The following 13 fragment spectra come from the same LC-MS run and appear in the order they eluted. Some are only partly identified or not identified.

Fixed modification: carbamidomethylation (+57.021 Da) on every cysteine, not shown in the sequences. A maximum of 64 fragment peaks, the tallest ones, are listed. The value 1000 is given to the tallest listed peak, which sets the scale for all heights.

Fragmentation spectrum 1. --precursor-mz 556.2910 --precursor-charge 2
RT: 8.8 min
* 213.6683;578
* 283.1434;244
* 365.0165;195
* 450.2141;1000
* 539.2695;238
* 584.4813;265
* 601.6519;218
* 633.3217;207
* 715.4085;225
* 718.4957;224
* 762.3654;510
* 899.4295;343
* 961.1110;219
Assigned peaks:
450.2141	y6^2+
633.3217	y4
762.3654	y5
899.4295	y6
Best candidate: VLHEEEK[+72.0211]R [35%]

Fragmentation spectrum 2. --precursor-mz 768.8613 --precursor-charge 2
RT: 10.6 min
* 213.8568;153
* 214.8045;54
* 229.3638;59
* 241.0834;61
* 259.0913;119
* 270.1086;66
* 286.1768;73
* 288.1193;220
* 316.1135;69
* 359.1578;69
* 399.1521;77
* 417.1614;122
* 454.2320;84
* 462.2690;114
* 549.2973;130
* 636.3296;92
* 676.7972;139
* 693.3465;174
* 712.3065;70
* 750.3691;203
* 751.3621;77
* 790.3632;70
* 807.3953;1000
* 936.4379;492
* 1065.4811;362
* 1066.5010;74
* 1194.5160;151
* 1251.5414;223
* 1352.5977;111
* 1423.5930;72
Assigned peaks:
241.0834	internal-EE-18
259.0913	internal-EE
270.1086	internal-TGE-18
286.1768	b3
288.1193	internal-TGE
316.1135	internal-GEE
359.1578	internal-ATGE
417.1614	internal-TGEE
454.2320	b5-18
462.2690	y3
549.2973	y4
636.3296	y5
676.7972	y13^2+
693.3465	y6
712.3065	y14^2+
750.3691	y7
790.3632	y8-17
807.3953	y8
936.4379	y9
1065.4811	y10
1194.5160	y11
1251.5414	y12
1352.5977	y13
Best candidate: LATGEEEGGGSSSK[+72.0211]R [90%]
PTMs: lactylation on K14 | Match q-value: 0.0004

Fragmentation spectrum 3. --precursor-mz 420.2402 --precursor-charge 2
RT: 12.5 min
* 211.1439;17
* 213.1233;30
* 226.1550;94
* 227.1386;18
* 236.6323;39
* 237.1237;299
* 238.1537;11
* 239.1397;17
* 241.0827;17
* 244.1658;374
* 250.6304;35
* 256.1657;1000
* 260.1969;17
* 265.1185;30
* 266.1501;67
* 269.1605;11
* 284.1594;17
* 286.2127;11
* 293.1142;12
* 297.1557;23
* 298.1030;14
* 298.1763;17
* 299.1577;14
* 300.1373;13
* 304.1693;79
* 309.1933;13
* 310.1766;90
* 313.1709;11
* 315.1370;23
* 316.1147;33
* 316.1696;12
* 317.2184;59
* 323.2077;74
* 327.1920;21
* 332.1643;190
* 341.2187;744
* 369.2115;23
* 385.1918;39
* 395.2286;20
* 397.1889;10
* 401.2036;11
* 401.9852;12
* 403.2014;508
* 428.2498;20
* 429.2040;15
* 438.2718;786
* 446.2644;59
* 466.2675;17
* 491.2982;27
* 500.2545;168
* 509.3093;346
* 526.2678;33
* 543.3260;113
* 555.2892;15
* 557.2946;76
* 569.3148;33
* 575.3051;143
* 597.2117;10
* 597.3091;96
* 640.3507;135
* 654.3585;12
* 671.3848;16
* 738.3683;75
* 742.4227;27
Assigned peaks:
226.1550	y2-18
227.1386	y2-17
244.1658	y2
284.1594	y5^2+
323.2077	y3-18
341.2187	y3
401.2036	b3
438.2718	y4
Best candidate: AK[+72.0211]EPPPK with an M+1 precursor [90%]
PTMs: lactylation on K2 | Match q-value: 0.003

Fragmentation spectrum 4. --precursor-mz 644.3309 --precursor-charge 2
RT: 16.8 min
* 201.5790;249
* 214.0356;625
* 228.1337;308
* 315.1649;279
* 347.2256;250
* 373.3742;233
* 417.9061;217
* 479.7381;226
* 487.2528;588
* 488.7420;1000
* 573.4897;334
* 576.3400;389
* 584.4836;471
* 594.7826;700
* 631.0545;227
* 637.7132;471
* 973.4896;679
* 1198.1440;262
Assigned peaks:
228.1337	b3
315.1649	b4
347.2256	y2
487.2528	y9^2+
576.3400	y5
973.4896	y9
Best candidate: GGLSPANDTGAK[+72.0211]K [35%]

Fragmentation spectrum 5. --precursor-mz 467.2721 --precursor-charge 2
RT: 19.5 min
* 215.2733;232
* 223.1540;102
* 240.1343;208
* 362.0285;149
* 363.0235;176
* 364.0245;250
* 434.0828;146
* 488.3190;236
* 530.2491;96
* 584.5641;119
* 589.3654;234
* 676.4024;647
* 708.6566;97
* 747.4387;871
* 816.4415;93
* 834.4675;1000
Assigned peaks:
240.1343	b3-18
488.3190	y3
589.3654	y4
676.4024	y5
747.4387	y6
834.4675	y7
Best candidate: VSASTLK[+72.0211]R [75%]

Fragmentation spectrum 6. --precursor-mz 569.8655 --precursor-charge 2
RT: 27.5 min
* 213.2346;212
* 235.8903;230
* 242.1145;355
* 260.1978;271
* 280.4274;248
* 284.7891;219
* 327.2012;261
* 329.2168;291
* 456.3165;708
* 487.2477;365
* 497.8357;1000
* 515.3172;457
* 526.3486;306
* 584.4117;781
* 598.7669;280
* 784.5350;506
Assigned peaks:
242.1145	b3
260.1978	y2
329.2168	internal-K[+72.0211]K
456.3165	y4
497.8357	y8^2+
526.3486	y9^2+
584.4117	y5
784.5350	y6
Best candidate: SGPIK[+72.0211]KPVLK [90%]
PTMs: lactylation on K5 | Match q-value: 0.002

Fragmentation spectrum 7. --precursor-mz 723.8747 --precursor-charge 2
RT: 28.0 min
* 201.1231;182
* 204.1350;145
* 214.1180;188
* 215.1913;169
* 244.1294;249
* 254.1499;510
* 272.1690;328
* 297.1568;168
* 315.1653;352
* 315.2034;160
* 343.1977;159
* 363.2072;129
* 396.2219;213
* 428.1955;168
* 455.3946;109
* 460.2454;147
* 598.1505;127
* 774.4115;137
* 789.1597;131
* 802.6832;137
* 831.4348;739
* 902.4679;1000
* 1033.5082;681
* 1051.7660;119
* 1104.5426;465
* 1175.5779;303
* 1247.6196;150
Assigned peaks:
201.1231	b2
214.1180	internal-AAA
244.1294	internal-TAA
254.1499	b3-18
272.1690	y2
315.1653	internal-NK[+72.0211]
315.2034	a4
343.1977	b4
396.2219	b5-18
460.2454	y4
774.4115	y6
831.4348	y7
902.4679	y8
1033.5082	y9
1104.5426	y10
1175.5779	b12
Best candidate: VTAAAMAGNK[+72.0211]STPR [75%]

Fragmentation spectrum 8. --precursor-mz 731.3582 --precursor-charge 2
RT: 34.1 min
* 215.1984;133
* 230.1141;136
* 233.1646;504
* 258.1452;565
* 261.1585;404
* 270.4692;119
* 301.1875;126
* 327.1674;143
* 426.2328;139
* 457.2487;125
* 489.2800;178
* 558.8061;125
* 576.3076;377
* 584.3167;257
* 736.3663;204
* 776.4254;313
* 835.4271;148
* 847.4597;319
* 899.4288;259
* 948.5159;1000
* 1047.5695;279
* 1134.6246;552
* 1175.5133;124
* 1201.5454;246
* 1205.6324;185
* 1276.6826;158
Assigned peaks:
233.1646	a2
261.1585	b2
736.3663	y6
835.4271	y7-64
899.4288	y7
1201.5454	y10
Best candidate: LFSSQYGKM[+15.9949]ANK[+72.0211] [30%]; else LFSSQYGK[+72.0211]M[+15.9949]ANK [5%]

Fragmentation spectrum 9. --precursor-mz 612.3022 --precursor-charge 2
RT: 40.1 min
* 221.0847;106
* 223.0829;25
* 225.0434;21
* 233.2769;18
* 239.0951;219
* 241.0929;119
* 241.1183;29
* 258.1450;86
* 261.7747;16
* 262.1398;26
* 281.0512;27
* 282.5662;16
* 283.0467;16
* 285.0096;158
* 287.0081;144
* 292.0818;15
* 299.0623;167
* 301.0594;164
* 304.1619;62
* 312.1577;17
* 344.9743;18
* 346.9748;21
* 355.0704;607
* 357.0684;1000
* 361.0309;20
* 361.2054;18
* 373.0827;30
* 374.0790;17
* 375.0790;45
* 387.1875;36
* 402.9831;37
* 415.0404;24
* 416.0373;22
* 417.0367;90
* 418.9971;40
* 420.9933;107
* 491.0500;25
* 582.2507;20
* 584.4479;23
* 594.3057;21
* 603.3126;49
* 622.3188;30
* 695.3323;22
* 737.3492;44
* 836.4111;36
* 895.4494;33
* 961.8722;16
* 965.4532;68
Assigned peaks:
241.1183	b2-17
258.1450	b2
262.1398	y2
361.2054	y3
387.1875	b3
622.3188	y5
737.3492	y6
836.4111	y7
965.4532	y8
Best candidate: GK[+72.0211]EVDNFVDK with an M+1 precursor [40%]

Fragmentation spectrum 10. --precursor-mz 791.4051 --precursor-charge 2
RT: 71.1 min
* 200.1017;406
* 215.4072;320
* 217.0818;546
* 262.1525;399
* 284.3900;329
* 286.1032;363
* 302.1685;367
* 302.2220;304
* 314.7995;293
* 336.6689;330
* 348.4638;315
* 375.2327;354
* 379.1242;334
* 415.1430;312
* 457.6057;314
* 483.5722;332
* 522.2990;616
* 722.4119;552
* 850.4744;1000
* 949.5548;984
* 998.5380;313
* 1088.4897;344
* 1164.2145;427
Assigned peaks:
200.1017	internal-AQ
217.0818	b2
262.1525	y2
286.1032	b3-18
375.2327	y3
415.1430	b4-18
522.2990	y4
722.4119	y5
850.4744	y6
949.5548	y7
Best candidate: ESSEAQVQK[+72.0211]FLSR with an M+1 precursor [90%]
PTMs: lactylation on K9 | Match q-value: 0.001

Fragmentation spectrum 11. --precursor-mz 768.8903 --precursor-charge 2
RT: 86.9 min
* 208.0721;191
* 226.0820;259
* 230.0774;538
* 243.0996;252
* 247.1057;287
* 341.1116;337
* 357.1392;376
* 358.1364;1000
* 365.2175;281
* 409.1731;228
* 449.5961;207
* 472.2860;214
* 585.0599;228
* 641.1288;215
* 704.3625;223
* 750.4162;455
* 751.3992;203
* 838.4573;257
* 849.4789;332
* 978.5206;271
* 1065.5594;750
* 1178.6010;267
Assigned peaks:
230.0774	b2
341.1116	b3-17
358.1364	b3
365.2175	y3
750.4162	y6
849.4789	y7
978.5206	y8
1065.5594	y9
Best candidate: DNQLSEVANK[+72.0211]FAK with an M+1 precursor [90%]
PTMs: lactylation on K10 | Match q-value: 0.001

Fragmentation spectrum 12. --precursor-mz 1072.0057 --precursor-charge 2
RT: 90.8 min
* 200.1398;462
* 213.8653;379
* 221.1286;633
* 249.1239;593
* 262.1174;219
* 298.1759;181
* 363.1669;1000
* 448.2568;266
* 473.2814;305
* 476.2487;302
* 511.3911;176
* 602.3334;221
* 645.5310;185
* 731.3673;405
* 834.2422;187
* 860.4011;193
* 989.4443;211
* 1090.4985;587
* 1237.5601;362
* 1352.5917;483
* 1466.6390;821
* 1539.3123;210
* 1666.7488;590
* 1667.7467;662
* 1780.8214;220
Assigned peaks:
221.1286	a2
249.1239	b2
262.1174	internal-FN
363.1669	b3
448.2568	a4
473.2814	y4
476.2487	b4
602.3334	y5
731.3673	y6
860.4011	y7
989.4443	y8
1090.4985	y9
1237.5601	y10
1352.5917	y11
1466.6390	y12
1666.7488	y13
1667.7467	y13 isotope
Best candidate: TFNIK[+72.0211]NDFTEEEEAQVR with an M+1 precursor [90%]
PTMs: lactylation on K5 | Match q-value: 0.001

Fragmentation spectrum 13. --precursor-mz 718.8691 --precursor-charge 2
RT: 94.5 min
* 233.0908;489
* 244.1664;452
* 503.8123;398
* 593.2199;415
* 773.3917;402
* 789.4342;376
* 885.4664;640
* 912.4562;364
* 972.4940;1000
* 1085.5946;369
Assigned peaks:
233.0908	b2-18
885.4664	y6
972.4940	y7
1085.5946	y8
Best candidate: YSTLSLFDK[+72.0211]YK [25%]; else YSTLSLFDKYK[+72.0211] [10%]

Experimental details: The sample derives from Homo sapiens. The study asks whether the sirtuins SIRT1 and SIRT3 remove lysine lactylation (Kla) and which proteins they target. Proteins from wild-type, SIRT1 knockout and SIRT3 knockout HepG2 cells were digested, and lactylated or acetylated peptides were enriched with pan-specific antibodies and quantified. Sample details: strain: HepG2; material: cells; health: hepatoblastoma; genotype: SIRT1 knockout; extract: lysine lactylation peptide enrichment (pan anti-Kla). Proteolytic enzyme: trypsin. The instrument was Q Exactive HF, and the fragmentation method was HCD.